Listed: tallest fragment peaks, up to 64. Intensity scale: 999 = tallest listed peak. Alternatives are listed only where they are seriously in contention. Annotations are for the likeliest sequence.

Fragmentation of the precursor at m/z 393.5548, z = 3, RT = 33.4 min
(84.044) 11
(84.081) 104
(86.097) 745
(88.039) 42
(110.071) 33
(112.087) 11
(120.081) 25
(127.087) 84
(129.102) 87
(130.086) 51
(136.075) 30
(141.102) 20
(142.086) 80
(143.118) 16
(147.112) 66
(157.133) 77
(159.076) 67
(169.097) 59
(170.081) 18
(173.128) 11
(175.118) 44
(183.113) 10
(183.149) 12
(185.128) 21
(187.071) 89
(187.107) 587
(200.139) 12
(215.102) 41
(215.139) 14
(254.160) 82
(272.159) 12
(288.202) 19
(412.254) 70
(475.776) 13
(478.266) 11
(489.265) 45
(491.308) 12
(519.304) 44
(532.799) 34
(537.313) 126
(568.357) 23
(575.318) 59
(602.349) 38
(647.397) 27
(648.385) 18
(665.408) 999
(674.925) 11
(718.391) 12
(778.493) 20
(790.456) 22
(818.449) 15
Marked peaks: 147.112 -> y1 +K, 412.254 -> y4 +PPA, 568.357 -> y5 +R, 665.408 -> y6 +P, 778.493 -> y7 +I, 215.102 -> b2 +DV, 129.102 -> y1-H2O, 130.086 -> y1-NH3, 200.139 -> y2-H2O, 648.385 -> y6-NH3, 88.039 -> a1, 187.107 -> a2, 141.102 -> PA-CO internal, 157.133 -> AI-CO internal, 159.076 -> DA-CO internal, 169.097 -> PA internal, 185.128 -> AI internal, 187.071 -> DA internal, 254.160 -> PR internal, 519.304 -> PRPPA internal, 84.081 -> imm(K-NH3), 86.097 -> imm(L/I), 112.087 -> imm(R-NH3)
Hits:
1. DVDAIPRPPAK - confident
Modifications: none
Chemical formula: C52H87N15O16
Calculated mass: 1177.6455 Da
Precursor mass error: -2.5 ppm
Intensity explained: 80%
Cleavages seen: 6 of 10
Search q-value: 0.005

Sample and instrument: The origin of the sample is Schistosoma mansoni. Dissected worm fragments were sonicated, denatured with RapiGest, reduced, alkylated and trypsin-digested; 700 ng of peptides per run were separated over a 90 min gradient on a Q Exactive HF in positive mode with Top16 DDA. Recorded for this sample: material: esophageal fragment of adult worm; time: adult, 45 days after mouse infection. Peptides were produced with trypsin as the protease. Mass spectrometer used: Q Exactive HF.